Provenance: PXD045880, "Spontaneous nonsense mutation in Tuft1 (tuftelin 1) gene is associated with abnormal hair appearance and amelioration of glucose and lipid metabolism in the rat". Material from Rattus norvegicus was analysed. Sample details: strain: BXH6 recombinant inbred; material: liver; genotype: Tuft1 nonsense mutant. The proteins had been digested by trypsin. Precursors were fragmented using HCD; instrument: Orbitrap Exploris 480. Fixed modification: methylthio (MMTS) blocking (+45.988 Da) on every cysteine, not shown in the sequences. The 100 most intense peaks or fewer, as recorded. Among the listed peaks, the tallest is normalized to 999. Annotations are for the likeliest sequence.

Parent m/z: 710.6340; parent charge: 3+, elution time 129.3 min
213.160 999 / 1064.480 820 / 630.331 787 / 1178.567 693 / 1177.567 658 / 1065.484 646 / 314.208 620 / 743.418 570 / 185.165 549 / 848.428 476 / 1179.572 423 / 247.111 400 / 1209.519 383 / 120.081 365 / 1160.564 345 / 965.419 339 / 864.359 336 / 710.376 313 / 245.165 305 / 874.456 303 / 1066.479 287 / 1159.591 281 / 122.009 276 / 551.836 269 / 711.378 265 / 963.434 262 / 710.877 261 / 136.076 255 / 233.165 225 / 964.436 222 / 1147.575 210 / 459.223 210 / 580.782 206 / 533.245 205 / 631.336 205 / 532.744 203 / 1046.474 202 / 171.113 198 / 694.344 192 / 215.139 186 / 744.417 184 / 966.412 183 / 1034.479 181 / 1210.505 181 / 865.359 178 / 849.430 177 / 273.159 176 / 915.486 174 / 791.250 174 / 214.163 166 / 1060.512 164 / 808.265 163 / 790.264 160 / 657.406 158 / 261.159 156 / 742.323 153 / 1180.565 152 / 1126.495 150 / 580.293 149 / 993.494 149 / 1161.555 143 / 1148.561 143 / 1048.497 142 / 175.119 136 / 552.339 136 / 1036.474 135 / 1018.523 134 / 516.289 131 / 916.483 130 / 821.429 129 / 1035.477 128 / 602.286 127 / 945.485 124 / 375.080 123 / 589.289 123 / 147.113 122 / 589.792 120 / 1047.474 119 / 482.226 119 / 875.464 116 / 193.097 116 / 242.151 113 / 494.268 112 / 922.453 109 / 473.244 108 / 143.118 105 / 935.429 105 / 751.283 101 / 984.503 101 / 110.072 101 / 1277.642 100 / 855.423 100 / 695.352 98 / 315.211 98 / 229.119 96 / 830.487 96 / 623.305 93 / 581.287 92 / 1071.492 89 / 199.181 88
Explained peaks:
175.119 → y1
516.289 → y4
630.331 → y5
743.418 → y6
874.456 → y7
945.485 → y8
473.244 → y8^2+
1060.512 → y9
1209.519 → y10
808.265 → b7
375.080 → b3-H2O
790.264 → b7-H2O
791.250 → b7-NH3
631.336 → y5 13C
744.417 → y6 13C
875.464 → y7 13C
Leading candidate: ECNMGNLICDAMINNNLR (prob. 99%)
Error: +6.9 ppm
Intensity explained: 17%
Bonds covered: 9 of 17
Protein: 5'-nucleotidase (Nt5e, P21588)
Measured neutral mass: 2128.880 Da
Residues whose order the peaks leave open: E1-L7, N15-L17
Likely also present: GYTSWAIGLSVADLAESIM(ox)K/3 at m/z 710.03, with y1 147.113, y4 494.268, y5 623.305, y6 694.344, y8 922.453, y9 993.494